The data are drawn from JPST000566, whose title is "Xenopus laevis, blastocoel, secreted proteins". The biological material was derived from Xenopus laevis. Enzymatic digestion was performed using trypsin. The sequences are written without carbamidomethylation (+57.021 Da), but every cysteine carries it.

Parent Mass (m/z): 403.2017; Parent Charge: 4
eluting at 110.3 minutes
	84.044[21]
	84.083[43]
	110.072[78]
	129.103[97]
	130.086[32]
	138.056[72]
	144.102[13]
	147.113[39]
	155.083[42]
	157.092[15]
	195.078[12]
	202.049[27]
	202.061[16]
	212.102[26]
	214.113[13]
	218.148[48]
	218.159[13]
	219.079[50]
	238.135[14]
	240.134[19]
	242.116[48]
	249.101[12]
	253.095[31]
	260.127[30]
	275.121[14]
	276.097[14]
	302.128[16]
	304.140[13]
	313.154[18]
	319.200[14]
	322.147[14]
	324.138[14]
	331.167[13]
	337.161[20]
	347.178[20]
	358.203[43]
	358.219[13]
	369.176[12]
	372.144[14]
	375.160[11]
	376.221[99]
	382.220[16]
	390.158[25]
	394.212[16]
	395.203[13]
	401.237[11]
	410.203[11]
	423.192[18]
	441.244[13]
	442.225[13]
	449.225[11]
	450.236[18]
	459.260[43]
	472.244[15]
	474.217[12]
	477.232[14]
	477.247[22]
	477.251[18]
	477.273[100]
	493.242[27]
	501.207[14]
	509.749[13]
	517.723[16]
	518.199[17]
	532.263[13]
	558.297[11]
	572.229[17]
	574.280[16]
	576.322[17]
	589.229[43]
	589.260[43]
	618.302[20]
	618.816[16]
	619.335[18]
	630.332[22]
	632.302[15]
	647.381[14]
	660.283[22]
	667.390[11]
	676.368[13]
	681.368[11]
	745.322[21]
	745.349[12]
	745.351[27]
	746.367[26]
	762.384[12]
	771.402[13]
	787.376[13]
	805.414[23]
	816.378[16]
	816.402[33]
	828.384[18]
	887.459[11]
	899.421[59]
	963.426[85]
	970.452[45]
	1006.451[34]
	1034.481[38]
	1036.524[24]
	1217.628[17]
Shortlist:
1) AM[+15.9949]GVAQHHDAVTGTAK: very high, 99%
Elemental formula: C66H108N22O23S
Precursor error: +6.1 ppm
Share of listed intensity explained: 60%
Bond coverage: 13 of 15
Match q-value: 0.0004
Measured neutral mass: 1608.778 Da
Identified fragments: 477.273 = y5 | 376.221 = y4 | 129.103 = y1-H2O | 963.426 = b9 | 110.072 = imm(H) | 899.421 = b9-CH4SO | 219.079 = b2 | 218.148 = y2 | 242.116 = internal-TGT-H2O | 970.452 = b10-CH4SO | 358.203 = y4-H2O | 84.083 = imm(K-NH3) | 459.260 = y5-H2O | 155.083 = b2-CH4SO | 147.113 = y1 | 1034.481 = b10 | 1006.451 = a10 | 130.086 = y1-NH3 | 260.127 = internal-TGT | 745.351 = y8-NH3 | 212.102 = b3-CH4SO | 746.367 = y8-NH3+i | 390.158 = internal-HHD | 1036.524 = y10 | 630.332 = y7-NH3 | 84.044 = imm(Q-NH3) | 618.302 = y12(2+) | 347.178 = a4 | 337.161 = internal-AQH | 423.192 = internal-HDAV | 450.236 = y9(2+) | 576.322 = y6 | 1217.628 = y12-H2O | 517.723 = b10(2+) | 574.280 = b6 | 276.097 = b3 | 319.200 = y3 | 647.381 = y7 | 509.749 = y10-H2O(2+) | 441.244 = y9-H2O(2+) | 331.167 = internal-TGTA | 762.384 = y8 | 474.217 = internal-AQHH | 375.160 = b4